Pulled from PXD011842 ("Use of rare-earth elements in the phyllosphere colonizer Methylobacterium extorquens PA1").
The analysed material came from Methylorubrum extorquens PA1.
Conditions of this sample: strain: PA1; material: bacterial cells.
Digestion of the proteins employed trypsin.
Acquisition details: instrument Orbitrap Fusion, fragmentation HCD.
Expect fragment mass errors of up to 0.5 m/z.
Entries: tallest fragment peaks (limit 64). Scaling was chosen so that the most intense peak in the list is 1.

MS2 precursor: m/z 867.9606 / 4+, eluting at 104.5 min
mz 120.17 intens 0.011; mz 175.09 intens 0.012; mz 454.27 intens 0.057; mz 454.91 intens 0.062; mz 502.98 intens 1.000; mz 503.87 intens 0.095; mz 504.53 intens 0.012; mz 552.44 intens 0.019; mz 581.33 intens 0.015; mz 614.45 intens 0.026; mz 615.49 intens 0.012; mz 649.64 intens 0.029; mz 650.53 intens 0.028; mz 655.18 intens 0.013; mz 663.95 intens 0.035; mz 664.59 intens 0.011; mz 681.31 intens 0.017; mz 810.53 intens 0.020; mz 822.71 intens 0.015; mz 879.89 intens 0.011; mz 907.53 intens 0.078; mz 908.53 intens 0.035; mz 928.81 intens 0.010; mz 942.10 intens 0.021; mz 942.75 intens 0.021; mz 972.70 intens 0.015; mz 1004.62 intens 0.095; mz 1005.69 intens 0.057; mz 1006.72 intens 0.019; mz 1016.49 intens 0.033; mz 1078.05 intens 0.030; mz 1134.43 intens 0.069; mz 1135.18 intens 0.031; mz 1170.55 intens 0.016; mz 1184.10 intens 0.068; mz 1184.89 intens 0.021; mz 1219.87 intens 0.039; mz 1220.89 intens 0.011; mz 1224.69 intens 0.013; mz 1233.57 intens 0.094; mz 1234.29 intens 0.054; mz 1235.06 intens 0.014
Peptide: EVDLDRDVIDGVLFGSGRPLLVVPPGGDTFSAR
ID confidence: near certain
Alternative assignments: none in contention
Mods: none; Calculated monoisotopic mass: 3467.8049 Da; Mass error: +2.4 ppm; Intensity explained: 71%; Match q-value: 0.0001
Peak labels:
* 120.17 = imm. F
* 454.27 = y9++
* 502.98 = y10++
* 614.45 = b11++
* 663.95 = b12++
* 810.53 = y8
* 907.53 = y9
* 908.53 = y9 13C
* 942.10 = y19++
* 1004.62 = y10
* 1005.69 = y10 13C
* 1134.43 = b21++
* 1184.10 = b22++
* 1233.57 = b23++